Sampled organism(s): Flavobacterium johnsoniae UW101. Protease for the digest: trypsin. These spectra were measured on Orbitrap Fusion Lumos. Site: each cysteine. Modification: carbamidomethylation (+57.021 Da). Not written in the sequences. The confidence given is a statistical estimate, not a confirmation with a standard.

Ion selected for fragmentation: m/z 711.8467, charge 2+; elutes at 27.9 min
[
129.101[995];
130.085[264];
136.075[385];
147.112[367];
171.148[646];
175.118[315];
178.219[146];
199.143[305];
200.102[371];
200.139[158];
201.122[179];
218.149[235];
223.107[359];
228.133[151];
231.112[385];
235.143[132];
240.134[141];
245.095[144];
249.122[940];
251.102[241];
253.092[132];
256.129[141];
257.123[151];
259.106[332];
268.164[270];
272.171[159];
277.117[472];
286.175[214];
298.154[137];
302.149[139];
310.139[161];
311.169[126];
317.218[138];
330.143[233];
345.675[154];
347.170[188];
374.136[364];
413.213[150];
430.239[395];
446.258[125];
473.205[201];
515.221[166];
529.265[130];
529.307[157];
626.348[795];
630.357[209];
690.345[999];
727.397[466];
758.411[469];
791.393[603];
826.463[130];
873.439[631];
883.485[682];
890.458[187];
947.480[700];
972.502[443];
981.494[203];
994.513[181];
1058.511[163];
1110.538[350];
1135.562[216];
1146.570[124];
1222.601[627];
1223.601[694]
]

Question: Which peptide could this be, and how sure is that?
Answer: {"EFAQGVTPM(ox)EVAK": "confident"}

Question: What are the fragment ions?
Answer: 129.101: y1-H2O | 130.085: y1-NH3 | 147.112: y1 | 200.139: y2-H2O | 201.122: y2-NH3 | 218.149: y2 | 249.122: a2 | 257.123: AQG internal | 259.106: b2-H2O | 277.117: b2 | 317.218: y3 | 330.143: b3-H2O | 345.675: y6 2+ | 347.170: FAQ internal | 374.136: PM(ox)E internal | 446.258: y4 | 473.205: PM(ox)EV internal | 515.221: b5-H2O | 529.265: y10-H2O 2+ | 626.348: y6-CH4SO | 690.345: y6 | 727.397: y7-CH4SO | 791.393: y7 | 826.463: y8-CH4SO | 873.439: y8-NH3 | 883.485: y9-CH4SO | 890.458: y8 | 947.480: y9 | 1058.511: y10-NH3 | 1146.570: y11

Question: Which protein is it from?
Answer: Threonine--tRNA ligase (thrS, A5FP01), residues 13 to 25.

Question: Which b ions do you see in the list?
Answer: b2.

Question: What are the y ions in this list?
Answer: y1, y2, y3, y4, y6, y7, y8, y9 and y11.